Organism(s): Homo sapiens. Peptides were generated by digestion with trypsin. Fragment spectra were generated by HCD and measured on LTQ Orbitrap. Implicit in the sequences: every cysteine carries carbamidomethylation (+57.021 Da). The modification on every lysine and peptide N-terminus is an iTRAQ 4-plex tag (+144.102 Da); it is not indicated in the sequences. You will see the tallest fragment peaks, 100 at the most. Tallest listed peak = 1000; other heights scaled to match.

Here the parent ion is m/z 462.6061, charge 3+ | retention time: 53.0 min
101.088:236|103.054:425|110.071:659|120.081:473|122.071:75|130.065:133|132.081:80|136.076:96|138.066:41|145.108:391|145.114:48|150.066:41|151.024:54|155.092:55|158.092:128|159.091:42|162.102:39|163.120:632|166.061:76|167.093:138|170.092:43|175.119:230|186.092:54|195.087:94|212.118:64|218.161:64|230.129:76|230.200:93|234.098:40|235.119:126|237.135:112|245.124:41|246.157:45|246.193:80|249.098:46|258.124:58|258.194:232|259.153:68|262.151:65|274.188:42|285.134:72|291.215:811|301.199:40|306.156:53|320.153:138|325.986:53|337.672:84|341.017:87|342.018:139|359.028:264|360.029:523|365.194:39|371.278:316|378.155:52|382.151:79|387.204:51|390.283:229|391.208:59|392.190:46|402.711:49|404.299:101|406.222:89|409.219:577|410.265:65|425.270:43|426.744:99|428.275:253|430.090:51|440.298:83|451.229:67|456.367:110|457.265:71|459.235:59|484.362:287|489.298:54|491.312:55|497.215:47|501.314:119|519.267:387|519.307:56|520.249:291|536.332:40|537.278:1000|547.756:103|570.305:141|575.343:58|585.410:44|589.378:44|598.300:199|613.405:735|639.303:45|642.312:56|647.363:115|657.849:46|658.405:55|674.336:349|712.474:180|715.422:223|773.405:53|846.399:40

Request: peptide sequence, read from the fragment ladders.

Precursor: m/z 462.6061; charge: 3+; neutral mass: 1384.796 Da.

Take water plus a proton (19.018) as the start and read the y series from the C-terminus:
y1 175.119: +156.101 = R
y2 262.151: +87.032 = S
y3 409.219: +147.068 = F
y4 537.278: +128.059 = Q
y5 674.336: +137.058 = H
y6 773.405: +99.069 = V
Taking the last y ion from MH+ leaves 612.40 = a stretch of undetermined residues

b ladder as read from the N-terminus, with a proton (1.007) as the base:
b1 258.194: +257.187 = L/I with the terminal +144.10
b2 371.278: +113.084 = L/I
b3 484.362: +113.084 = L/I
b4 613.405: +129.043 = E
b5 712.474: +99.069 = V

The spectrum is assigned to LILEVHQFSR, calculated mass 1384.795 Da. These steps cannot tell L from I.

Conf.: 99%
Ion assignments: 110.071 = immonium H, 120.081 = immonium F, 145.108 = cleaved tag, 158.092 = y1-NH3+, 175.119 = y1+, 230.200 = a1+, 237.135 = internal VH, 245.124 = y2-NH3+, 258.194 = b1+, 262.151 = y2+, 337.672 = y5++, 365.194 = internal VHQ, 371.278 = b2+, 387.204 = y6++, 391.208 = y3-H2O+, 392.190 = y3-NH3+, 409.219 = y3+, 425.270 = b6++, 456.367 = a3+, 484.362 = b3+, 489.298 = b7++, 519.267 = y4-H2O+, 520.249 = y4-NH3+, 537.278 = y4+, 585.410 = a4+, 613.405 = b4+, 674.336 = y5+, 712.474 = b5+, 773.405 = y6+